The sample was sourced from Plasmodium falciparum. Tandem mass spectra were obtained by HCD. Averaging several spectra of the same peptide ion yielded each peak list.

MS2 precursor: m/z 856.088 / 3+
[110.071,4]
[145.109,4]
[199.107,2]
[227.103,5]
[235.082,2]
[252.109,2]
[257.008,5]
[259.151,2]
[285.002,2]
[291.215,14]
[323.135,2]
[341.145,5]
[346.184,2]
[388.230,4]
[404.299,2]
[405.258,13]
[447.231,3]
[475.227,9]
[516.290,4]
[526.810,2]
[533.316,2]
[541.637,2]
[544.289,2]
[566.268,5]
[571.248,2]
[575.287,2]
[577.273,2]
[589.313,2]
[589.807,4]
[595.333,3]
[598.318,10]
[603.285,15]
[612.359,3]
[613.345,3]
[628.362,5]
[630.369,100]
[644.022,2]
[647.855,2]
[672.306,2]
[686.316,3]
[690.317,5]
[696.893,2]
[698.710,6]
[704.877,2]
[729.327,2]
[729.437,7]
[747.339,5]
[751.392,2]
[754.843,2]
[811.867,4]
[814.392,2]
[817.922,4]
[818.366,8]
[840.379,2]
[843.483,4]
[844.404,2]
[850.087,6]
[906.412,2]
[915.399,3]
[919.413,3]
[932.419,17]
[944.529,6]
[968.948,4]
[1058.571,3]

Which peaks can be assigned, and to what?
[(630.369, "y4"), (932.419, "b8"), (603.285, "b4"), (291.215, "y1"), (405.258, "y2"), (598.318, "y9++"), (475.227, "b3"), (729.437, "y5"), (850.087, "precursor-H2O+++"), (944.529, "y7"), (227.103, "int. PE"), (747.339, "b6"), (341.145, "int. NPE"), (690.317, "b5"), (516.290, "y3-NH3"), (968.948, "b17++"), (817.922, "y13++"), (145.109, "tag ion"), (589.807, "y9-NH3++"), (388.230, "y2-NH3"), (811.867, "b14++"), (843.483, "y6"), (110.071, "imm. H"), (613.345, "y4-NH3"), (1058.571, "y8"), (447.231, "a3"), (915.399, "b8-NH3"), (612.359, "y4-H2O"), (919.413, "b16++"), (252.109, "int. HN"), (672.306, "b5-H2O"), (259.151, "b1"), (199.107, "int. PE-CO"), (589.313, "y9-H2O++"), (577.273, "int. PENVH"), (533.316, "y3"), (729.327, "b6-H2O"), (575.287, "a4"), (647.855, "y10++"), (754.843, "b13++"), (346.184, "b2"), (323.135, "int. NPE-H2O"), (704.877, "y11++")]

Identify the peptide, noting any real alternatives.
[+144.1021]-NSEQSGANPENVHNTNVPQNK[+144.1021] [very strong, 99%]